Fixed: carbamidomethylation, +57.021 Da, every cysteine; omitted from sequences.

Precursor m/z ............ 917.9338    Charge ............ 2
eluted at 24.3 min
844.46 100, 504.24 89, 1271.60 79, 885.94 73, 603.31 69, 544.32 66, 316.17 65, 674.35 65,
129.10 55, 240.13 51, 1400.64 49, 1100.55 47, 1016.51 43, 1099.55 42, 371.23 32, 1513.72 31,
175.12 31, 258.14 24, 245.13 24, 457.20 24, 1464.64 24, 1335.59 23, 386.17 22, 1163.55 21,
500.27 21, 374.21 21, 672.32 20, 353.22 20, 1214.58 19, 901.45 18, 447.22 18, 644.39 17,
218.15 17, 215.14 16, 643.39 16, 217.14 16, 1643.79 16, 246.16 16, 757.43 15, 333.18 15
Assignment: KEIEGDM[Oxidation]GDSNVGLQAR
Assignment confidence: 99%
Molecular formula: C73H123N23O30S
Intensity explained: 62%
Bonds covered: 12 of 16
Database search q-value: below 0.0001
Order not shown by the fragments: K1-E2, G5-D6, G8-D9, G13-L14
Peak labels:
175.12,y1
240.13,b2-H2O
246.16,y2
258.14,b2
353.22,b3-H2O
371.23,b3
374.21,y3
500.27,b4
544.32,y5
643.39,y6
672.32,b6
757.43,y7
844.46,y8
885.94,prec-CH4SO²⁺
1016.51,y10
1099.55,y11-CH4SO
1100.55,y11-CH4SO 13C
1163.55,y11
1214.58,y12-CH4SO
1271.60,y13-CH4SO
1335.59,y13
1400.64,y14-CH4SO
1464.64,y14
1513.72,y15-CH4SO

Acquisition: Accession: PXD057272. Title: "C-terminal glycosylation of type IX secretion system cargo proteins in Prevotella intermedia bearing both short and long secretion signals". Organism of origin: Prevotella intermedia ATCC 25611 = DSM 20706. The digest was prepared with trypsin. The experiment used Orbitrap Fusion Lumos as its mass spectrometer.